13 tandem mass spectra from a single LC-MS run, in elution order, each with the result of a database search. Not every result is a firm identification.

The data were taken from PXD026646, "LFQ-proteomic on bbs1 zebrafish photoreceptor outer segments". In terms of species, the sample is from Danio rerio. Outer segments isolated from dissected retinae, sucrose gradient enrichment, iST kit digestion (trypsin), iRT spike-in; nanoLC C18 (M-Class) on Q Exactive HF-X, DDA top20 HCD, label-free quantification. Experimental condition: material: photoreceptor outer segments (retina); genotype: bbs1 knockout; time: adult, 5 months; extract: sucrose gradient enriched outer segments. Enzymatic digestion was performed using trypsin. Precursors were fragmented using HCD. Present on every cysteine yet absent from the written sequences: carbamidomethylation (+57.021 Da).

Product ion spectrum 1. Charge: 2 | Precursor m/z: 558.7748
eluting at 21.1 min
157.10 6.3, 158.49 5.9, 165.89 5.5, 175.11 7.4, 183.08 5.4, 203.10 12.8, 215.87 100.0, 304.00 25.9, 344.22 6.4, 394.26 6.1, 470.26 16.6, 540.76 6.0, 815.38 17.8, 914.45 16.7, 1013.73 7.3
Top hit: TTVDETPPEK (90%)
Organism: Danio rerio
Labelled peaks:
157.10 6.3 = unknown, 158.49 5.9 = unknown, 165.89 5.5 = unknown, 175.11 7.4 = a2, 183.08 5.4 = unknown, 203.10 12.8 = b2, 215.87 100.0 = unknown, 304.00 25.9 = unknown, 344.22 6.4 = unknown, 394.26 6.1 = unknown, 470.26 16.6 = y4, 540.76 6.0 = unknown, 815.38 17.8 = y7, 914.45 16.7 = y8, 1013.73 7.3 = unknown

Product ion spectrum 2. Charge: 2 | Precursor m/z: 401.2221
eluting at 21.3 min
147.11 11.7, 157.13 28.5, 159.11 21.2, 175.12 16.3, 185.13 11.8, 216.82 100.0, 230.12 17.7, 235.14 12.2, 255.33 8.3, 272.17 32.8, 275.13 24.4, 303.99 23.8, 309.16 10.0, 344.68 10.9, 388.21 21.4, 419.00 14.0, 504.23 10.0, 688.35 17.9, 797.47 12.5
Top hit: unidentified

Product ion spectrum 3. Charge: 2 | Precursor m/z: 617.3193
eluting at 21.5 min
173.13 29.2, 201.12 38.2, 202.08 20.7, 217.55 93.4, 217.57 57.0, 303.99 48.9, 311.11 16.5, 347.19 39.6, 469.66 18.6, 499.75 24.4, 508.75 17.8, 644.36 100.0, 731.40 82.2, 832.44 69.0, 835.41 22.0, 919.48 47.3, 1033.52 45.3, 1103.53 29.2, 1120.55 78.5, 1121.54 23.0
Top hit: unassigned

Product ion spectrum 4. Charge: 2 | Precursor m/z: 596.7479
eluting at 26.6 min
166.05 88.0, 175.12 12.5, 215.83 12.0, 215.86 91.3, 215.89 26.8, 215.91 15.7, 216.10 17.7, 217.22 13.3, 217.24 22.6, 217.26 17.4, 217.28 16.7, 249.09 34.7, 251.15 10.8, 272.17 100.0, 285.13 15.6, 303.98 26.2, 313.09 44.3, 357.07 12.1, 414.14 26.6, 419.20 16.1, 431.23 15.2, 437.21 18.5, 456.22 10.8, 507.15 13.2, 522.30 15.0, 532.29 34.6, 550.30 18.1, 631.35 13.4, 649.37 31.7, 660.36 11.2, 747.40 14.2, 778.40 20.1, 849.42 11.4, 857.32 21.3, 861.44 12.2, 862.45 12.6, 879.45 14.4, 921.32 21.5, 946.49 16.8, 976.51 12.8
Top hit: HFMM[Oxidation]DQDPR (25%); alternatively HFM[Oxidation]MDQDPR (20%); alternatively something else (55%)
The doubt is over which residue is modified.
Labelled peaks, taking the likeliest candidate:
166.05 88.0 = unknown, 175.12 12.5 = y1, 215.83 12.0 = unknown, 215.86 91.3 = unknown, 215.89 26.8 = unknown, 215.91 15.7 = unknown, 216.10 17.7 = unknown, 217.22 13.3 = unknown, 217.24 22.6 = unknown, 217.26 17.4 = unknown, 217.28 16.7 = unknown, 249.09 34.7 = unknown, 251.15 10.8 = unknown, 272.17 100.0 = y2, 285.13 15.6 = b2, 303.98 26.2 = unknown, 313.09 44.3 = unknown, 357.07 12.1 = unknown, 414.14 26.6 = unknown, 419.20 16.1 = unknown, 431.23 15.2 = unknown, 437.21 18.5 = unknown, 456.22 10.8 = unknown, 507.15 13.2 = unknown, 522.30 15.0 = unknown, 532.29 34.6 = unknown, 550.30 18.1 = unknown, 631.35 13.4 = unknown, 649.37 31.7 = unknown, 660.36 11.2 = unknown, 747.40 14.2 = unknown, 778.40 20.1 = unknown, 849.42 11.4 = unknown, 857.32 21.3 = b7-CH4SO, 861.44 12.2 = unknown, 862.45 12.6 = unknown, 879.45 14.4 = unknown, 921.32 21.5 = b7, 946.49 16.8 = unknown, 976.51 12.8 = unknown

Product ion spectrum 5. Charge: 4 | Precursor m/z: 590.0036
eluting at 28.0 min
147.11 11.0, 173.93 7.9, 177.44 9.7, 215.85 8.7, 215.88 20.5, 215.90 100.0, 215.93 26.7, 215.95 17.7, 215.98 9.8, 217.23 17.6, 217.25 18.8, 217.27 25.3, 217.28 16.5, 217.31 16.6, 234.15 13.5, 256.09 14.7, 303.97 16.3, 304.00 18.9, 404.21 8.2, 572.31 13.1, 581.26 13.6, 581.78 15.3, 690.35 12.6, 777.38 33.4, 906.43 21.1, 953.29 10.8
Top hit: no confident match

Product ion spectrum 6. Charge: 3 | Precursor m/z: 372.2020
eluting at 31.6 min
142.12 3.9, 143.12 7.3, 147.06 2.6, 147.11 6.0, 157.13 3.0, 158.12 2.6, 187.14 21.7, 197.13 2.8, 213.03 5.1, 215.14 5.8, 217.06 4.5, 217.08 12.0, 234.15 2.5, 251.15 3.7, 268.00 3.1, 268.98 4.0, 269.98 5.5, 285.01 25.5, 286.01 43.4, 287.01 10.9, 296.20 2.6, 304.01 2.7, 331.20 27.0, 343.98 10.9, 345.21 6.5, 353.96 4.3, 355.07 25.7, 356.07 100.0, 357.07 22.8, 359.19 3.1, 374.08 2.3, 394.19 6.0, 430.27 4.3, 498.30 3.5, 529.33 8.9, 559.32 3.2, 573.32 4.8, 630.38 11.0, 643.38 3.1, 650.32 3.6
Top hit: TILHYQPDK (75%); alternatively something else (25%)
Labelled peaks:
142.12 3.9 = unknown, 143.12 7.3 = unknown, 147.06 2.6 = unknown, 147.11 6.0 = y1, 157.13 3.0 = unknown, 158.12 2.6 = unknown, 187.14 21.7 = a2, 197.13 2.8 = b2-H2O, 213.03 5.1 = unknown, 215.14 5.8 = b2, 217.06 4.5 = unknown, 217.08 12.0 = unknown, 234.15 2.5 = unknown, 251.15 3.7 = unknown, 268.00 3.1 = unknown, 268.98 4.0 = unknown, 269.98 5.5 = unknown, 285.01 25.5 = unknown, 286.01 43.4 = unknown, 287.01 10.9 = unknown, 296.20 2.6 = unknown, 304.01 2.7 = unknown, 331.20 27.0 = unknown, 343.98 10.9 = unknown, 345.21 6.5 = unknown, 353.96 4.3 = unknown, 355.07 25.7 = unknown, 356.07 100.0 = unknown, 357.07 22.8 = unknown, 359.19 3.1 = y3, 374.08 2.3 = unknown, 394.19 6.0 = y6++, 430.27 4.3 = unknown, 498.30 3.5 = unknown, 529.33 8.9 = unknown, 559.32 3.2 = unknown, 573.32 4.8 = unknown, 630.38 11.0 = unknown, 643.38 3.1 = unknown, 650.32 3.6 = y5
Looks chimeric with: LTVVPSK, charge 2, m/z 372.24; its peaks: 234.15 y2; 331.20 y3; 430.27 y4; 529.33 y5; 630.38 y6

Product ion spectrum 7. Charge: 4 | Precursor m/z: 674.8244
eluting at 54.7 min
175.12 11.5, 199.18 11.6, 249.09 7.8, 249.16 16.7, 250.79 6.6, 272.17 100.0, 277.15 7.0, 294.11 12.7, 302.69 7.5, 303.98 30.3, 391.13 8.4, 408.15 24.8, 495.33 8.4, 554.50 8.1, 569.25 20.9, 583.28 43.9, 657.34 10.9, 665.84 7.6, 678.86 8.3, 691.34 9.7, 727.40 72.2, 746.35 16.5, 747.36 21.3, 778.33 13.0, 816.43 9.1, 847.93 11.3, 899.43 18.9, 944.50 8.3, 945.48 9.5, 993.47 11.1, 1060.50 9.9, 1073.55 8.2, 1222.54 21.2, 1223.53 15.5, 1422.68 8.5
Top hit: REPEAYQESLYNQGYLDRPDPR (90%)
Organism: Danio rerio
Labelled peaks:
175.12 11.5 = y1, 199.18 11.6 = unknown, 249.09 7.8 = unknown, 249.16 16.7 = unknown, 250.79 6.6 = unknown, 272.17 100.0 = y2, 277.15 7.0 = unknown, 294.11 12.7 = unknown, 302.69 7.5 = unknown, 303.98 30.3 = unknown, 391.13 8.4 = unknown, 408.15 24.8 = unknown, 495.33 8.4 = unknown, 554.50 8.1 = unknown, 569.25 20.9 = unknown, 583.28 43.9 = b5, 657.34 10.9 = unknown, 665.84 7.6 = unknown, 678.86 8.3 = unknown, 691.34 9.7 = unknown, 727.40 72.2 = unknown, 746.35 16.5 = b6, 747.36 21.3 = y12++, 778.33 13.0 = unknown, 816.43 9.1 = unknown, 847.93 11.3 = unknown, 899.43 18.9 = prec+++, 944.50 8.3 = unknown, 945.48 9.5 = unknown, 993.47 11.1 = unknown, 1060.50 9.9 = unknown, 1073.55 8.2 = unknown, 1222.54 21.2 = unknown, 1223.53 15.5 = unknown, 1422.68 8.5 = unknown

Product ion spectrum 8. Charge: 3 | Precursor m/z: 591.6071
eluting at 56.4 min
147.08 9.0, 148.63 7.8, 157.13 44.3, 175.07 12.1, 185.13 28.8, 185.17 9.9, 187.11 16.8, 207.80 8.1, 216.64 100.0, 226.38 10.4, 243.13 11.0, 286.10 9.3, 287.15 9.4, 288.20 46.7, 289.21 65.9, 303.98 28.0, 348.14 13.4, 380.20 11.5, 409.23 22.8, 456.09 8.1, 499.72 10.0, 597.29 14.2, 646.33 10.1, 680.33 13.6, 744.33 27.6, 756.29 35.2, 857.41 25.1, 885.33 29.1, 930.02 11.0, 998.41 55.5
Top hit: SSENGVENVIM[Oxidation]GMPHR (85%); alternatively something else (15%)
Organism: Danio rerio
Labelled peaks:
147.08 9.0 = a2, 148.63 7.8 = unknown, 157.13 44.3 = unknown, 175.07 12.1 = b2, 185.13 28.8 = unknown, 185.17 9.9 = unknown, 187.11 16.8 = unknown, 207.80 8.1 = unknown, 216.64 100.0 = unknown, 226.38 10.4 = unknown, 243.13 11.0 = unknown, 286.10 9.3 = b3-H2O, 287.15 9.4 = unknown, 288.20 46.7 = unknown, 289.21 65.9 = unknown, 303.98 28.0 = unknown, 348.14 13.4 = unknown, 380.20 11.5 = unknown, 409.23 22.8 = y3, 456.09 8.1 = unknown, 499.72 10.0 = unknown, 597.29 14.2 = y5, 646.33 10.1 = unknown, 680.33 13.6 = y6-CH4SO, 744.33 27.6 = y6, 756.29 35.2 = unknown, 857.41 25.1 = y7, 885.33 29.1 = unknown, 930.02 11.0 = unknown, 998.41 55.5 = unknown

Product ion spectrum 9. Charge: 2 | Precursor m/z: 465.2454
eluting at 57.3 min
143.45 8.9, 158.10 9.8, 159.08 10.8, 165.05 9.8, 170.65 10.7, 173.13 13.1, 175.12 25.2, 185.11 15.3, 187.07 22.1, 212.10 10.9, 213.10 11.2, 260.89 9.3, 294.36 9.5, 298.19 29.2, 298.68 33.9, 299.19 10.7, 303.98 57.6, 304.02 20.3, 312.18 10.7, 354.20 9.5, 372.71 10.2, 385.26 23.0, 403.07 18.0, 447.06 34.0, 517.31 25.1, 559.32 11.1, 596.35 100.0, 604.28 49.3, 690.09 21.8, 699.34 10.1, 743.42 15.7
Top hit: GEFPNPLR (70%); alternatively something else (30%)
Labelled peaks:
143.45 8.9 = unknown, 158.10 9.8 = unknown, 159.08 10.8 = a2, 165.05 9.8 = unknown, 170.65 10.7 = unknown, 173.13 13.1 = unknown, 175.12 25.2 = y1, 185.11 15.3 = unknown, 187.07 22.1 = b2, 212.10 10.9 = unknown, 213.10 11.2 = unknown, 260.89 9.3 = unknown, 294.36 9.5 = unknown, 298.19 29.2 = unknown, 298.68 33.9 = y5++, 299.19 10.7 = unknown, 303.98 57.6 = unknown, 304.02 20.3 = unknown, 312.18 10.7 = unknown, 354.20 9.5 = unknown, 372.71 10.2 = unknown, 385.26 23.0 = y3, 403.07 18.0 = unknown, 447.06 34.0 = unknown, 517.31 25.1 = unknown, 559.32 11.1 = unknown, 596.35 100.0 = y5, 604.28 49.3 = unknown, 690.09 21.8 = unknown, 699.34 10.1 = unknown, 743.42 15.7 = y6

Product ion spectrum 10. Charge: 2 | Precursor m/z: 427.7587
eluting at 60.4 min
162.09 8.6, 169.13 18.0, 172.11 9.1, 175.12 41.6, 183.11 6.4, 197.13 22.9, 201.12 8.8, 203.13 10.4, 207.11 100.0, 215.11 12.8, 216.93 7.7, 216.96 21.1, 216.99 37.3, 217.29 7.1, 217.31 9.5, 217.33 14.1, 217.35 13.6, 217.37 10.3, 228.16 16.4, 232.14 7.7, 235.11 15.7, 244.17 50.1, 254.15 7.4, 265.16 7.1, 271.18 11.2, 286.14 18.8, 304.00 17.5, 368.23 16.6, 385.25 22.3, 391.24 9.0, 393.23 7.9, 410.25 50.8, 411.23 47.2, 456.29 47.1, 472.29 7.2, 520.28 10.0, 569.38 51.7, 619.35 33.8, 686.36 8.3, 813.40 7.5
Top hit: DGLIAPLR (75%); alternatively something else (25%)
Labelled peaks:
162.09 8.6 = unknown, 169.13 18.0 = unknown, 172.11 9.1 = unknown, 175.12 41.6 = y1, 183.11 6.4 = unknown, 197.13 22.9 = unknown, 201.12 8.8 = unknown, 203.13 10.4 = unknown, 207.11 100.0 = unknown, 215.11 12.8 = unknown, 216.93 7.7 = unknown, 216.96 21.1 = unknown, 216.99 37.3 = unknown, 217.29 7.1 = unknown, 217.31 9.5 = unknown, 217.33 14.1 = unknown, 217.35 13.6 = unknown, 217.37 10.3 = unknown, 228.16 16.4 = unknown, 232.14 7.7 = unknown, 235.11 15.7 = unknown, 244.17 50.1 = unknown, 254.15 7.4 = unknown, 265.16 7.1 = unknown, 271.18 11.2 = y2-NH3, 286.14 18.8 = b3, 304.00 17.5 = unknown, 368.23 16.6 = y3-NH3, 385.25 22.3 = y3, 391.24 9.0 = unknown, 393.23 7.9 = unknown, 410.25 50.8 = unknown, 411.23 47.2 = unknown, 456.29 47.1 = y4, 472.29 7.2 = unknown, 520.28 10.0 = unknown, 569.38 51.7 = y5, 619.35 33.8 = unknown, 686.36 8.3 = unknown, 813.40 7.5 = unknown

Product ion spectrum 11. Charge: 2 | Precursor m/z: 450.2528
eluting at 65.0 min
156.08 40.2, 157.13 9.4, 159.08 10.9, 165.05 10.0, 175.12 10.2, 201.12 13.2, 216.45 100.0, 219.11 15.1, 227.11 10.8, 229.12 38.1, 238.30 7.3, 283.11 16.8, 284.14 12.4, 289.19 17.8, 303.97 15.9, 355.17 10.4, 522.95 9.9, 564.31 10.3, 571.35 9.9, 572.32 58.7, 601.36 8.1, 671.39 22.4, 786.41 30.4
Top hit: IDVPWAAK (90%)
Organism: Danio rerio
Labelled peaks:
156.08 40.2 = unknown, 157.13 9.4 = unknown, 159.08 10.9 = unknown, 165.05 10.0 = unknown, 175.12 10.2 = unknown, 201.12 13.2 = a2, 216.45 100.0 = unknown, 219.11 15.1 = unknown, 227.11 10.8 = unknown, 229.12 38.1 = b2, 238.30 7.3 = unknown, 283.11 16.8 = unknown, 284.14 12.4 = unknown, 289.19 17.8 = y3, 303.97 15.9 = unknown, 355.17 10.4 = int. PWA, 522.95 9.9 = unknown, 564.31 10.3 = unknown, 571.35 9.9 = unknown, 572.32 58.7 = y5, 601.36 8.1 = unknown, 671.39 22.4 = y6, 786.41 30.4 = y7

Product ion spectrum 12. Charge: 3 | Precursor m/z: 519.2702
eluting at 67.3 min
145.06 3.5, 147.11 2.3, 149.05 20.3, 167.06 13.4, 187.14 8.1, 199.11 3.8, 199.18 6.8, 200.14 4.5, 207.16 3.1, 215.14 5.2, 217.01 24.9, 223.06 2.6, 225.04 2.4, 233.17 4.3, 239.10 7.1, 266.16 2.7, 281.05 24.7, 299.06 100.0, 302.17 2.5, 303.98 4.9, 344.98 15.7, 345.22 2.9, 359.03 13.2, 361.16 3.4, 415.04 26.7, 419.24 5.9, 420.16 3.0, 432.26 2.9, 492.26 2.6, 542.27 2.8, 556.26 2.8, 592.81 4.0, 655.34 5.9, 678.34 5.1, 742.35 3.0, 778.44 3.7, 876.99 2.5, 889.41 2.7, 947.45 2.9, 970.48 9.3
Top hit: GSNITLSEVLEEHK (85%); alternatively something else (15%)
Organism: Danio rerio
Labelled peaks:
145.06 3.5 = b2, 147.11 2.3 = y1, 149.05 20.3 = unknown, 167.06 13.4 = unknown, 187.14 8.1 = unknown, 199.11 3.8 = unknown, 199.18 6.8 = unknown, 200.14 4.5 = unknown, 207.16 3.1 = unknown, 215.14 5.2 = unknown, 217.01 24.9 = unknown, 223.06 2.6 = unknown, 225.04 2.4 = unknown, 233.17 4.3 = unknown, 239.10 7.1 = unknown, 266.16 2.7 = y2-H2O, 281.05 24.7 = unknown, 299.06 100.0 = unknown, 302.17 2.5 = unknown, 303.98 4.9 = unknown, 344.98 15.7 = unknown, 345.22 2.9 = unknown, 359.03 13.2 = unknown, 361.16 3.4 = unknown, 415.04 26.7 = unknown, 419.24 5.9 = unknown, 420.16 3.0 = unknown, 432.26 2.9 = unknown, 492.26 2.6 = unknown, 542.27 2.8 = y4, 556.26 2.8 = unknown, 592.81 4.0 = y10++, 655.34 5.9 = y5, 678.34 5.1 = unknown, 742.35 3.0 = unknown, 778.44 3.7 = unknown, 876.99 2.5 = unknown, 889.41 2.7 = unknown, 947.45 2.9 = unknown, 970.48 9.3 = y8

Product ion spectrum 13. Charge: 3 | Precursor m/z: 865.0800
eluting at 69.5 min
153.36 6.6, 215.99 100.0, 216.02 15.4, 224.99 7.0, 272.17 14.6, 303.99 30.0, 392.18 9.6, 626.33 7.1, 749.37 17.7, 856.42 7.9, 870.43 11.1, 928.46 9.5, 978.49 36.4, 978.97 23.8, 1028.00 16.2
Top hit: IDYM[Oxidation]VTDLEGGPRPPAPVEDSYR (60%); alternatively something else (40%)
Labelled peaks:
153.36 6.6 = unknown, 215.99 100.0 = unknown, 216.02 15.4 = unknown, 224.99 7.0 = unknown, 272.17 14.6 = unknown, 303.99 30.0 = unknown, 392.18 9.6 = b3, 626.33 7.1 = unknown, 749.37 17.7 = y14++, 856.42 7.9 = unknown, 870.43 11.1 = y16++, 928.46 9.5 = unknown, 978.49 36.4 = unknown, 978.97 23.8 = unknown, 1028.00 16.2 = y19++